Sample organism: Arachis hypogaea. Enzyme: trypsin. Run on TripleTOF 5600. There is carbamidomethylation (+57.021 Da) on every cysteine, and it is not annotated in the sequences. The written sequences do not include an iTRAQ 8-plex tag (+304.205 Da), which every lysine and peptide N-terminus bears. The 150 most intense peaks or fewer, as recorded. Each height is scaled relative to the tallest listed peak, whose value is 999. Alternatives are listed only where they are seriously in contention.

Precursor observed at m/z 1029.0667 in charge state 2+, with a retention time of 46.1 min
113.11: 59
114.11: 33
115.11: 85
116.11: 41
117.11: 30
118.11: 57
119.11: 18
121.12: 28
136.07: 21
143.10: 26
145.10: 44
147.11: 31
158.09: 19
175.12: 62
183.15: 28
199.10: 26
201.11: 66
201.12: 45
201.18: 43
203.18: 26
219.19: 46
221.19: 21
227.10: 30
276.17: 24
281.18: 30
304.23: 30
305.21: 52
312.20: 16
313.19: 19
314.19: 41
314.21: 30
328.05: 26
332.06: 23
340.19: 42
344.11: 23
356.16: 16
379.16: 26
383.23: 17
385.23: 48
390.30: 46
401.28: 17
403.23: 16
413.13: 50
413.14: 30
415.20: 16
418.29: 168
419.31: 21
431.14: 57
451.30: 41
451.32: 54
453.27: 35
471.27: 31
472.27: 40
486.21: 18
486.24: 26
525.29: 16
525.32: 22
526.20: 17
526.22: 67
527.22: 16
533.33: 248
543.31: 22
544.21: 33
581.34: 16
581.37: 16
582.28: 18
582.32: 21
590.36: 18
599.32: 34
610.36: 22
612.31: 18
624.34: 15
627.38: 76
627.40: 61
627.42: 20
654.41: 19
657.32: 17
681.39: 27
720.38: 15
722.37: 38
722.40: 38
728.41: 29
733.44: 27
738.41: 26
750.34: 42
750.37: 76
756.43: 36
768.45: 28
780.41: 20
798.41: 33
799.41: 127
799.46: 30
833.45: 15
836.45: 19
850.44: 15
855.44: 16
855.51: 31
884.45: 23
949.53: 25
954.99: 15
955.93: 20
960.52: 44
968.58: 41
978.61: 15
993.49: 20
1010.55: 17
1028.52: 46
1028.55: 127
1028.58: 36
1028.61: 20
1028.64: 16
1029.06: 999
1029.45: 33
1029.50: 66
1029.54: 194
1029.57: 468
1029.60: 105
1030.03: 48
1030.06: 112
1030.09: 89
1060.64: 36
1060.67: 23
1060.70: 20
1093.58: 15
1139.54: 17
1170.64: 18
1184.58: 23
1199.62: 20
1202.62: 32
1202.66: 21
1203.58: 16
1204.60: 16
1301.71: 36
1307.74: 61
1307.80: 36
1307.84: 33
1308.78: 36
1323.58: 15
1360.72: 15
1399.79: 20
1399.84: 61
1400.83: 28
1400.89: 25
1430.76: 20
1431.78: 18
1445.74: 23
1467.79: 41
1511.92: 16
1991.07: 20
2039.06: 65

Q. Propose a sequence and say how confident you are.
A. IN[Deamidated]GCPIELVEPEILR
How sure: 0.99

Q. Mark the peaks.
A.
y1+ 175.12
y5+ 627.38
y6+ 756.43
y8+ 968.58
y11+ 1307.74
y12+ 1467.79
b1+ 418.29
b2+ 533.33
b3+ 590.36
b4+ 750.37
b6+ 960.52
b8+ 1202.62
b9+ 1301.71
b10+ 1430.76
y1-NH3+ 158.09
y5-NH3+ 610.36
y6-H2O+ 738.41
a1+ 390.30
parent++ 1029.06
int(PIE) 340.19
int(PIEL) 453.27
reporter ion 113.11
reporter ion 114.11
reporter ion 115.11
reporter ion 116.11
reporter ion 117.11
reporter ion 118.11
reporter ion 119.11
reporter ion 121.12

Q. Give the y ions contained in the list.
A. y1, y5, y6, y8, y11 and y12.

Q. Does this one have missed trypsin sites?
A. No, none.